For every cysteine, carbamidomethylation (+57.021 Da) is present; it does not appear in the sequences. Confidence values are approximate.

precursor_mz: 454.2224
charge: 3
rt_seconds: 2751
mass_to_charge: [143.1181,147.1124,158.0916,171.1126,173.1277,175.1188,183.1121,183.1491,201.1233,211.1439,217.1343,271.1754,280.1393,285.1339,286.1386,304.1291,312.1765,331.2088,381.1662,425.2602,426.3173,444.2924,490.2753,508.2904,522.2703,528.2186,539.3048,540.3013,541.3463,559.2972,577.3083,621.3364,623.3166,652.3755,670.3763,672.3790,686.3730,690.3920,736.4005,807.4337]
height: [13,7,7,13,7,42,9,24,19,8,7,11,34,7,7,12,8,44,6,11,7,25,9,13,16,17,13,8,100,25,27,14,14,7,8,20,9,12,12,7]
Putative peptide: HFNEFFNLHR
How sure: near certain
Molecular formula: C64H85N19O15
Share of listed intensity explained: 21%
Bonds covered: 7 of 9
Protein's organism: Bos taurus
Measured neutral mass: 1359.645 Da
Residues whose order the peaks leave open: H1-F2, N3-E4
Fragment annotation: y(1) 175.1188, b(4) 528.2186, int(FFNL) 522.2703, y(4) 539.3048, y(3) 425.2602, y(5) 686.3730, y(2) 312.1765, y(1)-17 158.0916, b(2) 285.1339, b(3)-18 381.1662
Further peaks fit a co-eluting peptide: VAIDLGYR/2 at m/z 453.76, with b(2) 171.1126, y(4) 508.2904, y(5) 623.3166, y(6) 736.4005, y(7) 807.4337

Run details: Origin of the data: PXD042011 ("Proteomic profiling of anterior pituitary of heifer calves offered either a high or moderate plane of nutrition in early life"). The origin of the sample is Bos taurus. Conditions of this sample: material: anterior pituitary; time: 21 weeks of age. Digestion protease: trypsin. The instrument was Q Exactive HF, and the fragmentation method was HCD.